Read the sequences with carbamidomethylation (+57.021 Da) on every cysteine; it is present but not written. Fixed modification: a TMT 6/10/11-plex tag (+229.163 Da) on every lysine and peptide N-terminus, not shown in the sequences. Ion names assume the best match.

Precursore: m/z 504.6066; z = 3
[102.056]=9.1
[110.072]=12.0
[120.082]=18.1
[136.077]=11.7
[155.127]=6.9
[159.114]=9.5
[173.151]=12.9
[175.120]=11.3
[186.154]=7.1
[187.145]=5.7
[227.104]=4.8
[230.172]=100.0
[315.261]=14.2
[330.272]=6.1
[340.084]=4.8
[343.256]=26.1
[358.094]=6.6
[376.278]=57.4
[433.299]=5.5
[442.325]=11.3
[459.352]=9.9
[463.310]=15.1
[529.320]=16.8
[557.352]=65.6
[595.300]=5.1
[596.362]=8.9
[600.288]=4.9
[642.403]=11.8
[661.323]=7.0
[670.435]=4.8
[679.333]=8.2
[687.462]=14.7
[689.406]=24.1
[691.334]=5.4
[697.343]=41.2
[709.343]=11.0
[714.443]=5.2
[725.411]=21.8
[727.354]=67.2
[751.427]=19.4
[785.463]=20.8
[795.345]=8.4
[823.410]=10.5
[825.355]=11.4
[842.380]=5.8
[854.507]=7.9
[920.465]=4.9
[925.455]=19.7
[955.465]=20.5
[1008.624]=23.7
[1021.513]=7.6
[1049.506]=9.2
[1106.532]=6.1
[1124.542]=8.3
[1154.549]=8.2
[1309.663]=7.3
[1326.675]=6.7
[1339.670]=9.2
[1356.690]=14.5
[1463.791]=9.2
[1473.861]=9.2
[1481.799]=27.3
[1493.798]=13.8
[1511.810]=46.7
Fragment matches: 376.278 y1 +K, 463.310 y2 +S, 689.406 y4 +PE, 842.380 y5 +D(+37.95), 955.465 y6 +I, 343.256 b1 +I, 442.325 b2 +V, 557.352 b3 +D, 670.435 b4 +I, 823.410 b5 +D(+37.95), 920.465 b6 +P, 1049.506 b7 +E, 825.355 y5-NH3, 315.261 a1, 1021.513 a7, 1511.810 parent, 102.056 imm. E, 230.172 whole tag
Call: IVDIDPESK, carrying a calcium ion in place of two protons (+37.947 Da) at an undetermined site [90%]
Precursor neutral mass: 1510.798 Da

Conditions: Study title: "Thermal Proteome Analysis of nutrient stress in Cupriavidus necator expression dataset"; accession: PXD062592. The sample originates from Cupriavidus necator H16. The sample: strain: H16; material: cells. The peptides come from proteins digested with trypsin. The instrument used was Q Exactive. Charge deconvolution was applied to those fragments whose charge was readable.